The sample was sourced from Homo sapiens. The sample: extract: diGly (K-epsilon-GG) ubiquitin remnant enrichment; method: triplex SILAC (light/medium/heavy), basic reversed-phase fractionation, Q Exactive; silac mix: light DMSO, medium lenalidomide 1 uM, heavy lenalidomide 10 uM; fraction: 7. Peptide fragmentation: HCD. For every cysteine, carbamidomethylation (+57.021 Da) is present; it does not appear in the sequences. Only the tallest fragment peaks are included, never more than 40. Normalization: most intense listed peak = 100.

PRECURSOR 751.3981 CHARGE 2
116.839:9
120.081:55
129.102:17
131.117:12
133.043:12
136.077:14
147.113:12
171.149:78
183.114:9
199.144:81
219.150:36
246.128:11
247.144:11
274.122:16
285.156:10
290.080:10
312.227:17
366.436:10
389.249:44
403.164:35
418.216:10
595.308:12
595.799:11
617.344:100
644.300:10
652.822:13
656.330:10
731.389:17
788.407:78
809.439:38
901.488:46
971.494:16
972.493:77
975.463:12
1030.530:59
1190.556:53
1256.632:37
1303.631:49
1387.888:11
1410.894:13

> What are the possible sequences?
VVLCELGNPMKKN
Match confidence: 99%
Alternatives: none

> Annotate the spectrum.
133.04: C(cam) immonium
171.15: a2
199.14: b2
246.13: internal LC-CO
274.12: internal LC
285.16: internal LGN
290.08: internal CE
312.23: b3
389.25: y3
403.16: internal LCE
617.34: y5
731.39: y6
788.41: y7
901.49: y8
1030.53: y9
1190.56: y10
1303.63: y11

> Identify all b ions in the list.
b2 and b3.